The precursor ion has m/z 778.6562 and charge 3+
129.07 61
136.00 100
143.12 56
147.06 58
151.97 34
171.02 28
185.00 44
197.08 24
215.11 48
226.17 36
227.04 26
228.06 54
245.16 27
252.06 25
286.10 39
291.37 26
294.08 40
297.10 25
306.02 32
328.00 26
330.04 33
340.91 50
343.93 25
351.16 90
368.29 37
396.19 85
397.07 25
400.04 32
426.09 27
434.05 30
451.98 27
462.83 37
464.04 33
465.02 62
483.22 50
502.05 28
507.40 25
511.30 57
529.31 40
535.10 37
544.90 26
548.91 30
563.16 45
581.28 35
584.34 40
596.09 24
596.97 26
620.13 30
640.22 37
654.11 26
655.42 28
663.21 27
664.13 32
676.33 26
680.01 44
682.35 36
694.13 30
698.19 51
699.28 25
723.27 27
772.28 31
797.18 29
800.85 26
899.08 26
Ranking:
1. RAS(ph)VSTNQDTDENDQELGM(ox)K 0.90
2. RASVS(ph)TNQDTDENDQELGM(ox)K 0.10
Localization is not certain.
PTMs: phosphorylation on S3 and oxidation on M19; Molecular formula: C87H145N28O43PS; Theoretical neutral mass: 2332.9479 Da; Mass error: -0.5 ppm; Matched intensity: 28%; Bonds covered: 7 of 19; Source protein: 182 kDa tankyrase-1-binding protein (Tnks1bp1, P58871); Residues: 885-904; Order taken from the database: R1-A2, S3-S5, N7-Q8, D9-L17
Ion assignments, taking the likeliest candidate:
129.07 61 a1 or y1-18
136.00 100 ?
143.12 56 ?
147.06 58 y1
151.97 34 ?
171.02 28 ?
185.00 44 ?
197.08 24 ?
215.11 48 ?
226.17 36 ?
227.04 26 ?
228.06 54 b2
245.16 27 ?
252.06 25 ?
286.10 39 ?
291.37 26 b5^2
294.08 40 y2
297.10 25 b3-98 or y5^2
306.02 32 ?
328.00 26 ?
330.04 33 ?
340.91 50 ?
343.93 25 ?
351.16 90 y3
368.29 37 ?
396.19 85 b4-98
397.07 25 b4-98 isotope
400.04 32 ?
426.09 27 ?
434.05 30 ?
451.98 27 ?
462.83 37 b8^2
464.04 33 ?
465.02 62 ?
483.22 50 b5-98
502.05 28 ?
507.40 25 ?
511.30 57 ?
529.31 40 ?
535.10 37 ?
544.90 26 ?
548.91 30 ?
563.16 45 b5-18
581.28 35 b5
584.34 40 ?
596.09 24 ?
596.97 26 ?
620.13 30 ?
640.22 37 ?
654.11 26 ?
655.42 28 ?
663.21 27 ?
664.13 32 ?
676.33 26 ?
680.01 44 ?
682.35 36 b6
694.13 30 ?
698.19 51 ?
699.28 25 ?
723.27 27 ?
772.28 31 ?
797.18 29 ?
800.85 26 ?
899.08 26 ?

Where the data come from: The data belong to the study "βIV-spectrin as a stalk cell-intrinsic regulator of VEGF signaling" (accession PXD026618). The sample was sourced from Mus musculus. Sample details: material: endothelial cells; extract: phosphopeptide enrichment, TiO2. The experiment used Orbitrap Fusion Lumos as its mass spectrometer. Fragment masses are of low resolution, good to about 0.5 m/z.